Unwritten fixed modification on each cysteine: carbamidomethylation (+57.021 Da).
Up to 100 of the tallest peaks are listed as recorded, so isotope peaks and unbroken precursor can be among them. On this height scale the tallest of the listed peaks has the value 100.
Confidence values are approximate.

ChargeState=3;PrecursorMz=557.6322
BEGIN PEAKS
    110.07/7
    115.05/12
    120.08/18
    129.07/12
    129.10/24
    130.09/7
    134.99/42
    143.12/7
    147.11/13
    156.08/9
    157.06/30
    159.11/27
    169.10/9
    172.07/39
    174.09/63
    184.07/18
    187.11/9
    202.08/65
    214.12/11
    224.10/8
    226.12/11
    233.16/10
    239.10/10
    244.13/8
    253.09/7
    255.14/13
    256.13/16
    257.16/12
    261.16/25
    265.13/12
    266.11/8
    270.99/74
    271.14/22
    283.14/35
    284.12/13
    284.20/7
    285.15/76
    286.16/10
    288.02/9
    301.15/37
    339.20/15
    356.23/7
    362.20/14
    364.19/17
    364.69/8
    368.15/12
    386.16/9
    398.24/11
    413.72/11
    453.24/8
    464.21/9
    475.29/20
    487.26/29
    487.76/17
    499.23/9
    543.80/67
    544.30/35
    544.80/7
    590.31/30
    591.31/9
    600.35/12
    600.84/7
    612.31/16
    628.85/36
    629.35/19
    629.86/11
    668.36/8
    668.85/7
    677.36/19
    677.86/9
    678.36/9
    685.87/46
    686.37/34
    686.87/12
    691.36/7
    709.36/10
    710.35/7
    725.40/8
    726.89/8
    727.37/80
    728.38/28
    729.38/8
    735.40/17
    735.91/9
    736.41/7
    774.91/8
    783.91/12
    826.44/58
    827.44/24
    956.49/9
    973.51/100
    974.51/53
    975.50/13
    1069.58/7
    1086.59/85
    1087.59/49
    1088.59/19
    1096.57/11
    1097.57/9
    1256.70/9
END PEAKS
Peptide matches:
#1 NSVNGIIFVHDLTNK: very strong, 99%
Modifications: none
Formula: C74H119N21O23
Explained intensity: 77%
Bond coverage: 12 of 14
Species: Homo sapiens
Precursor neutral mass: 1669.875 Da
Order taken from the database: N1-S2, G5-I6
Marked peaks:
y1	147.11
y2	261.16
y3	362.20
y4	475.29
y5	590.31
y6	727.37
y6++	364.19
y7	826.44
y7++	413.72
y8	973.51
y8++	487.26
y9	1086.59
y9++	543.80
y11	1256.70
y11++	628.85
y12++	685.87
y13++	735.40
b2	202.08
b3	301.15
y1-H2O	129.10
y1-NH3	130.09
y2-NH3	244.13
y6-H2O	709.36
y8-NH3	956.49
y12-NH3++	677.36
y13-NH3++	726.89
b2-H2O	184.07
b3-H2O	283.14
b3-NH3	284.12
a2	174.09
internal-SV-CO	159.11
internal-SV-H2O	169.10
internal-NG	172.07
internal-SV	187.11
internal-VN	214.12
internal-HD	253.09
internal-VNG	271.14
internal-GII	284.20
internal-NGI	285.15
internal-NGII	398.24
internal-FVHD	499.23
imm. H	110.07
imm. F	120.08
internal-NGI isotope	286.16
y6++ isotope	364.69
y8++ isotope	487.76
y9++ isotope	544.30
y9++ 2nd isotope	544.80
y5 isotope	591.31
y11++ isotope	629.35
y11++ 2nd isotope	629.86
y12-NH3++ isotope	677.86
y12-NH3++ 2nd isotope	678.36
y12++ isotope	686.37
y12++ 2nd isotope	686.87
y6 isotope	728.38
y6 2nd isotope	729.38
y13++ isotope	735.91
y13++ 2nd isotope	736.41
y7 isotope	827.44
y8 isotope	974.51
y8 2nd isotope	975.50
y9 isotope	1087.59
y9 2nd isotope	1088.59

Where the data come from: The sample derives from Homo sapiens. Precursors were fragmented using HCD.